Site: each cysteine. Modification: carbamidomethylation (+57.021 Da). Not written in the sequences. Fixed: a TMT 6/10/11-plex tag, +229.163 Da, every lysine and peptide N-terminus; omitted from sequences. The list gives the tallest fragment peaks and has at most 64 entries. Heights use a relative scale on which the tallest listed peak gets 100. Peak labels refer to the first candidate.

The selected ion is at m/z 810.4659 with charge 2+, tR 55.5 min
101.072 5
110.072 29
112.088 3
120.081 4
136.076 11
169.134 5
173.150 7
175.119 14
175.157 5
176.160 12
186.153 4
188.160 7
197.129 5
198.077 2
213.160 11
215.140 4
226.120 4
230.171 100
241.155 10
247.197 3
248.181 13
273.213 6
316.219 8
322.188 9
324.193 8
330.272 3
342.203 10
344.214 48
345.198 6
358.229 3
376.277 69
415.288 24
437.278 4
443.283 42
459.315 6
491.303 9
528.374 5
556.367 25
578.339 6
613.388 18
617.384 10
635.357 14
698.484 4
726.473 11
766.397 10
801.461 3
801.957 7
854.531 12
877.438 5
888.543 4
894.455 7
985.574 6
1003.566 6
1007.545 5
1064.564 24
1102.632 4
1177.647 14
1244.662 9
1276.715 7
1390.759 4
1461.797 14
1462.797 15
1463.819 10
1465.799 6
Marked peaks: 101.072 (imm. Q), 213.160 (int(VI)), 230.171 (intact tag), 316.219 (a1), 344.214 (b1), 376.277 (y1), 415.288 (a2), 443.283 (b2), 491.303 (y2), 528.374 (a3), 556.367 (b3), 578.339 (y3), 613.388 (b4), 635.357 (y4), 726.473 (b5), 766.397 (y5), 801.461 (p-H2O^2+), 801.957 (p-NH3^2+), 854.531 (b6), 877.438 (y6-NH3), 894.455 (y6), 985.574 (b7), 1007.545 (y7), 1064.564 (y8), 1177.647 (y9), 1244.662 (b10), 1276.715 (y10)
Top candidate: NVIGLQMGSN(deam)K, confident
Formula: C64[13C]8H124N16[15N]2O21S
Calculated monoisotopic mass: 1618.9118 Da
Explained intensity: 65%
Bonds covered: 10 of 10
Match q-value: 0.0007
Protein match: Transgelin (TAGLN, I3KIQ6)
Residues the ladder does not order: none

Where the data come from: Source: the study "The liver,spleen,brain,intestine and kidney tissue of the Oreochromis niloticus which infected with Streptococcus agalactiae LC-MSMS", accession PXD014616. The sample was prepared from Oreochromis niloticus niloticus. Tissue lysis in urea/SDS, reduction, alkylation, trypsin digestion, TMT labelling, pooling, high-pH reversed-phase fractionation, then nanoLC C18 with Q Exactive MS/MS (m/z 350-1300). Conditions of this sample: fraction: 5. Cleaved with trypsin. MS instrument: Q Exactive | fragmentation: HCD.